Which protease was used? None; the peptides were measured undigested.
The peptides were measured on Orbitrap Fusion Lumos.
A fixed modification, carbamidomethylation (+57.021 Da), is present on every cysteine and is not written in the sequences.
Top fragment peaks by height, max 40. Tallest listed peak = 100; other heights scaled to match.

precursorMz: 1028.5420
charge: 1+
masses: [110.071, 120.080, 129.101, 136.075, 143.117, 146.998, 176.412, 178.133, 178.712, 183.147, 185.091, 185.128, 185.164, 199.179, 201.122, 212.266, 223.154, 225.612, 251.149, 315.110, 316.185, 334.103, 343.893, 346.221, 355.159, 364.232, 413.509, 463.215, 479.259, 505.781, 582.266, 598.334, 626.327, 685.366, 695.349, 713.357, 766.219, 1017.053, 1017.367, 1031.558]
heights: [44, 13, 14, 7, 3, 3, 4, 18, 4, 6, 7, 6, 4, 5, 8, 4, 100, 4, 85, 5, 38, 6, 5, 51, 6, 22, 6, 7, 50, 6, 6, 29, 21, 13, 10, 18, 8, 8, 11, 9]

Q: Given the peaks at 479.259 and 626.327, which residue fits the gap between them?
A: gap=147.068; residue=phenylalanine (F); residue mass=147.068

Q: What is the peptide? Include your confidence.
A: HILDFSPSL (near certain, 99%)

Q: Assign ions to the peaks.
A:
m/z 110.071: Imm-H
m/z 120.080: Imm-F
m/z 185.091: internal SP
m/z 201.122: y2-H2O
m/z 223.154: a2
m/z 251.149: b2
m/z 316.185: y3
m/z 364.232: b3
m/z 463.215: internal LDFS
m/z 479.259: b4
m/z 598.334: a5
m/z 626.327: b5
m/z 685.366: a6
m/z 695.349: b6-H2O
m/z 713.357: b6

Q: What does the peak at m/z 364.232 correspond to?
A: You are looking at b3 at m/z 364.232, which corresponds to the first 3 residues (HIL), charge 1+.